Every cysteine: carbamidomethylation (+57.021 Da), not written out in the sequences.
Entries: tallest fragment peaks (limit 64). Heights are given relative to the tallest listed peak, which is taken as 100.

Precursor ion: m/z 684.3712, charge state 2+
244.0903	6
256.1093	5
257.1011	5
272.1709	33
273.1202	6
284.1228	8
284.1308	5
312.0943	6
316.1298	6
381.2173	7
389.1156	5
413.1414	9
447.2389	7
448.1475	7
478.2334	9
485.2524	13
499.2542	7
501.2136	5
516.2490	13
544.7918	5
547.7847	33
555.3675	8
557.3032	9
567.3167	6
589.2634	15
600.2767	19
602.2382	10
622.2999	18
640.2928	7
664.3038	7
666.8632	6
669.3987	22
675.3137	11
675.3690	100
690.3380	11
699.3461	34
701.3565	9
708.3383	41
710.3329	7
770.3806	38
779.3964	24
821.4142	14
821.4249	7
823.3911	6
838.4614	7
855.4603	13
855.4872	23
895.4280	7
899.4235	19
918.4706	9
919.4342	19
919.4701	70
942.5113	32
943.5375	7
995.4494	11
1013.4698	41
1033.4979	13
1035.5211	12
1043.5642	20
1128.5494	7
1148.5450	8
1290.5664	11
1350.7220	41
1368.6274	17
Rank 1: QPVTSWNVLAPR
Probability correct: 99%
Formula: C62H98N18O17 | Monoisotopic mass: 1366.7357 Da | Precursor mass error: -5.8 ppm | Share of listed intensity explained: 28% | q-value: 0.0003 | Protein match: Protein-methionine-sulfoxide reductase catalytic subunit MsrP (msrP, Q9A4T2) | Protein positions: 239-250
Interpreted peaks: {"272.17": "y2", "555.37": "y5", "669.40": "y6", "675.37": "precursor-18^2", "699.35": "b6", "838.46": "y7-17", "855.49": "y7", "895.43": "b8-17", "942.51": "y8", "1043.56": "y9"}
Probably co-isolated: SMNDPLSDM(+15.99)IAR, charge 2, m/z 683.31; its peaks: b4 448.15, y6 708.34, y7 821.41, y8 918.47, y9 1033.50

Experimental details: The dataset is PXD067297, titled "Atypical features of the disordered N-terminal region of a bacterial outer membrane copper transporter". The sample was taken from Caulobacter vibrioides NA1000. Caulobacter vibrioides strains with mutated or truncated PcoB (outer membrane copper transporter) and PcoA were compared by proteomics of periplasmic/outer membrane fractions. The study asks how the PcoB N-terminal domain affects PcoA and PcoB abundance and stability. Protease used: trypsin. For these measurements the instrument was timsTOF Pro.